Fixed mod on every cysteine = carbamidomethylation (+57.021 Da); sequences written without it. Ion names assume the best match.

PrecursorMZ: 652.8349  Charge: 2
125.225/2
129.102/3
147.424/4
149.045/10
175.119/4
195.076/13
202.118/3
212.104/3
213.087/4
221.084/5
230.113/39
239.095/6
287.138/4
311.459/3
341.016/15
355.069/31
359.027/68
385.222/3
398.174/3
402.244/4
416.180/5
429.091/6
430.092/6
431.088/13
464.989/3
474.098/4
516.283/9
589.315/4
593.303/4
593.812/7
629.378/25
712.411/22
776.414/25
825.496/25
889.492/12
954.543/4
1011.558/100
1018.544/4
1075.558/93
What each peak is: y1 = 175.119; y3 = 402.244; y4 = 516.283; y5 = 629.378; y6 = 776.414; y7 = 889.492; y8 = 1018.544; y9 = 1075.558; b2 = 230.113; b3 = 287.138; b4 = 416.180; y3-NH3 = 385.222; y6-CH4SO = 712.411; y7-CH4SO = 825.496; y8-CH4SO = 954.543; y9-CH4SO = 1011.558; y10-H2O(2+) = 593.303; b2-H2O = 212.104; b2-NH3 = 213.087; b4-H2O = 398.174; a2 = 202.118
Match: TQGEIM(+15.99)INNIR
Confidence: 0.99
Chemical formula: C53H93N17O19S; Calculated mass: 1303.6554 Da; Error: -0.1 ppm; Explained intensity: 66%; Bonds covered: 8 of 10; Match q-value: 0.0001

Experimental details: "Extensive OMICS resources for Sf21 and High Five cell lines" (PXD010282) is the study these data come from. Species in the dataset: Spodoptera frugiperda and Trichoplusia ni. Sample conditions: strain: High Five; material: cells; extract: tryptic peptides, high pH reversed-phase prefractionated; method: MaxQuant Andromeda peak list, HCD FTMS. The enzyme used for digestion was trypsin. Fragment m/z values are singly charged equivalents where a charge could be assigned, and as recorded otherwise.